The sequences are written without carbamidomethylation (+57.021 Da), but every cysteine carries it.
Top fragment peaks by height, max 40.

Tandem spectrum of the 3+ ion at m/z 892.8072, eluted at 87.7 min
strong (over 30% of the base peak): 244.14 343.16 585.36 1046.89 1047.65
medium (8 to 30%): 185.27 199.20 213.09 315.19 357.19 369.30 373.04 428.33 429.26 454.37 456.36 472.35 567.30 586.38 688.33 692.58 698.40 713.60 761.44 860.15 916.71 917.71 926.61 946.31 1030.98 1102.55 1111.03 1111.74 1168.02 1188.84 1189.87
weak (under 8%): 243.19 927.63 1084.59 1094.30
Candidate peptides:
#1 SGVVIEPYLTDQWYVNVKPLAER (prob. 99%)
Modified residues: none; Formula: C124H190N30O36; Bonds covered: 10 of 22; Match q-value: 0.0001; From protein: Valine--tRNA ligase (valS, A0AAX3WGP4); Location: 368-390; Protein's organism: Methylorubrum extorquens; Measured neutral mass: 2675.400 Da; Residues the ladder does not order: S1-V3, P7-Y8, T10-Q12, Y14-V15, N16-V17, K18-R23
Fragment assignments:
b3: 244.14
b4: 343.16
y3-H2O or y6++: 357.19
a5: 428.33
b5: 456.36
b6-H2O or y5-H2O: 567.30
y5 or b6: 585.36
y11++: 688.33
y17+++: 698.40
y6: 713.60
y14++: 860.15
y15++: 916.71
y8: 926.61
y8 13C: 927.63
y17++ or b18++: 1046.89
y18++: 1111.03
y19++: 1168.02
y10: 1188.84
y10 13C: 1189.87

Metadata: Derived from Methylorubrum extorquens PA1. Conditions of this sample: strain: PA1; material: bacterial cells. Enzyme: trypsin. Measured on Orbitrap Fusion (HCD). Fragment masses are of low resolution, good to about 0.5 m/z.